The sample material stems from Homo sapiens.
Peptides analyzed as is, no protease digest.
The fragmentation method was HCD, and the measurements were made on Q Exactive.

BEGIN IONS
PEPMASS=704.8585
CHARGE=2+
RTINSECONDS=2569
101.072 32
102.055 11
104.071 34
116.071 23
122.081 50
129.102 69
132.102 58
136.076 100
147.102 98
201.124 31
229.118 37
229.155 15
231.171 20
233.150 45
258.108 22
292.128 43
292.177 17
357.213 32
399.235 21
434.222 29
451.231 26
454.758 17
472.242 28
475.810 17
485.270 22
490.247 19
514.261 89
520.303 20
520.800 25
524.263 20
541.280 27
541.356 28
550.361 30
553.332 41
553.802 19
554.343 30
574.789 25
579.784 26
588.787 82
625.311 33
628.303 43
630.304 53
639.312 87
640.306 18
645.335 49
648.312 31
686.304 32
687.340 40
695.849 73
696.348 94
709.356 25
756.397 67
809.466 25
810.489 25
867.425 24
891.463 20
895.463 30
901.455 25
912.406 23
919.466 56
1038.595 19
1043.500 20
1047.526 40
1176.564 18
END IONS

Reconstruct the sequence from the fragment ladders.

Charge 2+ and m/z 704.8585 put the neutral mass of the precursor at 1407.702 Da.

y ions: C-terminus first, starting mass water plus a proton (19.018):
y1 132.102: +113.084 = L/I
y2 233.150: +101.048 = T
y4 490.247: +257.097 = possibly A + W, or E + Q
y ion 895.463: +405.216 = unidentified residues
The last y ion falls 513.25 short of MH+, which corresponds to unidentified residues

With a proton (1.007) as the starting point, the b ladder from the N-terminus reads:
b ion 399.235: +398.228 = unidentified residues
b ion 514.261: +115.026 = D
b ion 628.303: +114.042 = N
b ion 756.397: +128.094 = K
b ion 919.466: +163.069 = Y
b ion 1047.526: +128.060 = Q
b ion 1176.564: +129.038 = E
(MH+ - H2O) less the final b ion: 214.14 = possibly L/I + T

Partial sequence: [398.228]DNKYQETL. Any L could be I.

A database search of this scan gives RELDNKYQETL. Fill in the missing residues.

398.228 Da is REL, whose residues add up to 398.228.
Whole peptide: calculated 1407.699 Da, measured 1407.702.

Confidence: 0.99
Assigned peaks: 136.076 [imm. Y], 696.348 [precursor-NH3++], 514.261 [b4+], 639.312 [b10++], 588.787 [b9++], 695.849 [precursor-H2O++], 756.397 [b6+], 132.102 [y1+], 919.466 [b7+], 630.304 [b10-H2O++], 233.150 [y2+], 292.128 [int YQ], 628.303 [b5+], 1047.526 [b8+], 229.118 [int LD], 101.072 [imm. Q], 201.124 [int LD-CO], 895.463 [y7+], 472.242 [y4-H2O+], 451.231 [b7-H2O++], 579.784 [b9-H2O++], 901.455 [b7-H2O+], 258.108 [int QE], 399.235 [b3+], 524.263 [b8++], 891.463 [a7+], 490.247 [y4+], 1176.564 [b9+], 102.055 [imm. E]